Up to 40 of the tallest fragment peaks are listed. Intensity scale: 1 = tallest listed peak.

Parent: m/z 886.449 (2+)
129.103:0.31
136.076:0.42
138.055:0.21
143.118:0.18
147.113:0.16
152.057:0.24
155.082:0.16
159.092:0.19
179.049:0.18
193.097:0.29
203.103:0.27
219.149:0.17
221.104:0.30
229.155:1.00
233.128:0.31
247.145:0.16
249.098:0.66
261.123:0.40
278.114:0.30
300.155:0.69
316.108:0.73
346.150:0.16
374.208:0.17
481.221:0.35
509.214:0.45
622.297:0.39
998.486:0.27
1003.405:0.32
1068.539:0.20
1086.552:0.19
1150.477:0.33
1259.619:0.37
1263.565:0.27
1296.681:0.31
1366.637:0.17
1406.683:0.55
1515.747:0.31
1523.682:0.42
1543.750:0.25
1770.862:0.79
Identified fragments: y2 +PL at 229.16, y9 at 1086.55, y11 +PI at 1296.68, b2 +VF at 247.15, b11 at 1259.62, b12 +F at 1406.68, b13 +H at 1543.75, y9-H2O at 1068.54, a2 at 219.15, a13 at 1515.75
Match: VFNDPIHGHIEFHPL
Confidence: 0.85
Chemical formula: C84H118N22O21 | Matched intensity: 26% | Source protein: Deoxynucleoside triphosphate triphosphohydrolase SAMHD1 (Samhd1, Q60710) | Location: 149-163 | Specificity: one end was not made by the enzyme

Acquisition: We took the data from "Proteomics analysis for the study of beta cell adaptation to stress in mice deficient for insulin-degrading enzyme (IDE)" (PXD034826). The sample is from Mus musculus. Sample details: strain: NOD; material: pancreatic islets. Digestion was done with trypsin. These spectra were measured on timsTOF. Charge deconvolution was applied to those fragments whose charge was readable.